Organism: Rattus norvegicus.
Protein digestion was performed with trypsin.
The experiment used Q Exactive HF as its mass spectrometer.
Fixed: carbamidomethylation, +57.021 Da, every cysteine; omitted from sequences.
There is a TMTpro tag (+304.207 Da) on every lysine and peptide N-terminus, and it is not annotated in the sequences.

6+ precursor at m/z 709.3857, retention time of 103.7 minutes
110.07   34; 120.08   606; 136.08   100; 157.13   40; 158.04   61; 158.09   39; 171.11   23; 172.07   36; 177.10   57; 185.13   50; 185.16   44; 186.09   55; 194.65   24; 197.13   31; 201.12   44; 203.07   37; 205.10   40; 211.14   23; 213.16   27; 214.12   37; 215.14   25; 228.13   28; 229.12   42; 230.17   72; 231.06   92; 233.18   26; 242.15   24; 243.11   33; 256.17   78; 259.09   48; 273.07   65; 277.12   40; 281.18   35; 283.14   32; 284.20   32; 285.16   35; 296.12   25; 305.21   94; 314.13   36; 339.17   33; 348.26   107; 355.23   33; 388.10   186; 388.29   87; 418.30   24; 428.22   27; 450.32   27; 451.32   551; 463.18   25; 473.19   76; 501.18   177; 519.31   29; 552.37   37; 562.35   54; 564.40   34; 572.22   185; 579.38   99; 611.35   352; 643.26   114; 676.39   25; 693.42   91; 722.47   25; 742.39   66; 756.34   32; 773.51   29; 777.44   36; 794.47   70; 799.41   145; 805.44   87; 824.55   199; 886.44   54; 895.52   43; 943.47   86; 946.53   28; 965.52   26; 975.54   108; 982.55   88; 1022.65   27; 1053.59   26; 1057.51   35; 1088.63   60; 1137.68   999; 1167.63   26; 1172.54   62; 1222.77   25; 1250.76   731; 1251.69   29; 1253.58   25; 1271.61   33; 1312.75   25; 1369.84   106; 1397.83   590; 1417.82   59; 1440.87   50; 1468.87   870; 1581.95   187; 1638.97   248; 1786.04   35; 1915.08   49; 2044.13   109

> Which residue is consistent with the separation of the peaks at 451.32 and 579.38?
Spacing 128.06 -> glutamine (Q), residue mass 128.06.

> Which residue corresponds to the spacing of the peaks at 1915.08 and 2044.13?
The gap comes to 129.05. The residue that fits is glutamate (E), residue mass 129.04.

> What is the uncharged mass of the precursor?
4250.271 Da, found by subtracting 1.00728 from the m/z and multiplying the difference by 6.

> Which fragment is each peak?
451.32 is y1 +K; 579.38 is y2 +Q; 693.42 is y3 +N; 794.47 is y4 +T; 895.52 is y5 +T; 982.55 is y6 +S; 1053.59 is y7 +A; 1167.63 is y8 +N; 824.55 is b2 +SK; 1022.65 is b4 +PT; 1137.68 is b5 +D; 1250.76 is b6 +I; 1397.83 is b7 +F; 1468.87 is b8 +A; 1581.95 is b9 +I; 1638.97 is b10 +G; 1786.04 is b11 +F; 1915.08 is b12 +E; 2044.13 is b13 +E; 562.35 is y2-NH3; 676.39 is y3-NH3; 777.44 is y4-NH3; 965.52 is y6-NH3; 1222.77 is a6; 1369.84 is a7; 1440.87 is a8; 157.13 is int(AI-CO); 158.09 is int(NA-CO); 171.11 is int(IG); 172.07 is int(GN); 177.10 is int(GF-CO); 185.13 is int(AI); 185.16 is int(IV-CO); 186.09 is int(NA); 201.12 is int(DI-CO); 205.10 is int(GF); 213.16 is int(IV); 214.12 is int(VN); 228.13 is int(LN); 229.12 is int(DI); 242.15 is int(AIG); 243.11 is int(NQ); 259.09 is int(EE); 277.12 is int(FE); 285.16 is int(GNI); 296.12 is int(PTD-H2O); 314.13 is int(PTD); 428.22 is int(ELNA); 463.18 is int(GFEE); 120.08 is immonium F; 305.21 is intact tag

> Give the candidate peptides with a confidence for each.
SKPTDIFAIGFEEMVELNAGNIVNASTTNQK (very high, 99%)

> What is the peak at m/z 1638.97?
It is b10 at m/z 1638.97: the first 10 residues (SKPTDIFAIG), charge 1+.

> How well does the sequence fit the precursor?
Taking 709.3859 as the calculated m/z, the error equals -0.2 ppm.

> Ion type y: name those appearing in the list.
y1, y2, y3, y4, y5, y6, y7 and y8.